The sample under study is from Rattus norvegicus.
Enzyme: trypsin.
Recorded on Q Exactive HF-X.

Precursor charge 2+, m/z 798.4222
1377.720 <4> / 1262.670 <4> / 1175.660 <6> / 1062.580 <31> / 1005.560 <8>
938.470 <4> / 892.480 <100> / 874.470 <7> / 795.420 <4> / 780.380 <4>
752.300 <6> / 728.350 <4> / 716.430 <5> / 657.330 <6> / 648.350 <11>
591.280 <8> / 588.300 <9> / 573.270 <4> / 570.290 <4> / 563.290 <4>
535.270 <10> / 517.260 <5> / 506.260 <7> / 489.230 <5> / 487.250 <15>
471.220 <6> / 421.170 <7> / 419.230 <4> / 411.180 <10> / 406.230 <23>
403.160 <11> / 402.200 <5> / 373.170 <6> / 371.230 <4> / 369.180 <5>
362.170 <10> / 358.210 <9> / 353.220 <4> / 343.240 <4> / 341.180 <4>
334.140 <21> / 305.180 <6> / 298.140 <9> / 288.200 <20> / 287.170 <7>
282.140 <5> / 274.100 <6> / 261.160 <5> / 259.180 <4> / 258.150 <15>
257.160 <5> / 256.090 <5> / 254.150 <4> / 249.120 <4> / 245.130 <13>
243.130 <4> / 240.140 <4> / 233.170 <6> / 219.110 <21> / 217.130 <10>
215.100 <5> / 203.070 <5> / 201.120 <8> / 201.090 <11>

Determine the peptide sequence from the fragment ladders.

Precursor neutral mass is 1594.830 Da (m/z 798.4222, charge state 2+).

y ions read from the C-terminal end; the starting point is water plus a proton (19.018):
y? 305.180: +286.162 = a stretch of undetermined residues
y? 406.230: +101.050 = T
y? 535.270: +129.040 = E
y? 648.350: +113.080 = L/I
y? 795.420: +147.070 = F
y? 892.480: +97.060 = P
y? 1005.560: +113.080 = L/I
y? 1062.580: +57.020 = G
y? 1175.660: +113.080 = L/I
y? 1377.720: +202.060 = a gap that may be A + M, or C + V, or D + S (this step gives no order)
Intact peptide (MH+) less the final y ion: 218.12 = a gap that may be A + F (this step gives no order)

b series, reading in from the N-terminus, initial value a proton (1.007):
b2 219.110: +218.103 = a gap that may be A + F (this step gives no order)
b3 334.140: +115.030 = D
b4 421.170: +87.030 = S
b6 591.280: +170.110 = a gap that may be A + V, or G + L/I (this step gives no order)

Together the steps give <gap 218.103>DSLGLPFLET<gap 286.162>, with each open stretch written as its mass. L stands for leucine or isoleucine, which have the same mass.

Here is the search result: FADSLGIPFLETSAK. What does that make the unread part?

218.103 = FA (calculated 218.106)
286.162 = SAK (calculated 286.164)
Total: 1594.824 Da calculated, 1594.830 Da from the precursor.

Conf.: high
Identified fragments: 201.120 = y2-NH3, 219.110 = b2, 256.090 = internal ADS-H2O, 261.160 = internal FL, 274.100 = internal ADS, 287.170 = y3-H2O, 305.180 = y3, 334.140 = b3, 358.210 = internal IPF, 371.230 = internal SLGI, 373.170 = internal DSLG, 403.160 = b4-H2O, 406.230 = y4, 421.170 = b4, 487.250 = internal PFLE, 517.260 = y5-H2O, 535.270 = y5, 573.270 = b6-H2O, 588.300 = internal PFLET, 591.280 = b6, 648.350 = y6, 795.420 = y7, 874.470 = y8-H2O, 892.480 = y8, 1005.560 = y9, 1062.580 = y10, 1175.660 = y11, 1377.720 = y13